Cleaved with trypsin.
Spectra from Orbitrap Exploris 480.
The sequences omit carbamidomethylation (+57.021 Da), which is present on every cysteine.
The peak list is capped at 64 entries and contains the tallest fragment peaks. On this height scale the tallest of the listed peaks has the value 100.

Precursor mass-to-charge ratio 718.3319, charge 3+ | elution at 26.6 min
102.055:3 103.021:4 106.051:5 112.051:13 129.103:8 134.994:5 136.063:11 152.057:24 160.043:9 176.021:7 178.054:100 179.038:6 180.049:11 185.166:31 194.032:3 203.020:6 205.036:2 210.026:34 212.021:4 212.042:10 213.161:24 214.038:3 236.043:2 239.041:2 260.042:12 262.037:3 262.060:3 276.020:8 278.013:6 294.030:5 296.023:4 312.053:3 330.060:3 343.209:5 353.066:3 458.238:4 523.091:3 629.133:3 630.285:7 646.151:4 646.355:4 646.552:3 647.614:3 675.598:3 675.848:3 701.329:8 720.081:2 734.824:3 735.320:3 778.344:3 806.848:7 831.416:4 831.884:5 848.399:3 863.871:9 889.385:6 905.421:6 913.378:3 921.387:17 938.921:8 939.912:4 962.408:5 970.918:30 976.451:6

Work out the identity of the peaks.
185.166 = a2, 970.918 = y19++, 213.161 = b2, 921.387 = y18++, 863.871 = y17++, 701.329 = y7, 938.921 = y19-CH4SO++, 630.285 = y6, 806.848 = y16++, 905.421 = y9, 976.451 = y10, 889.385 = y18-CH4SO++, 343.209 = y3, 962.408 = y19-NH3++, 458.238 = y4, 778.344 = y15++, 647.614 = y19+++, 735.320 = y14++ M+1, 848.399 = y8, 734.824 = y14++

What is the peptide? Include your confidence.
{"LVVDNGSGM[Oxidation]CKAGFAGDDAPR": 0.99}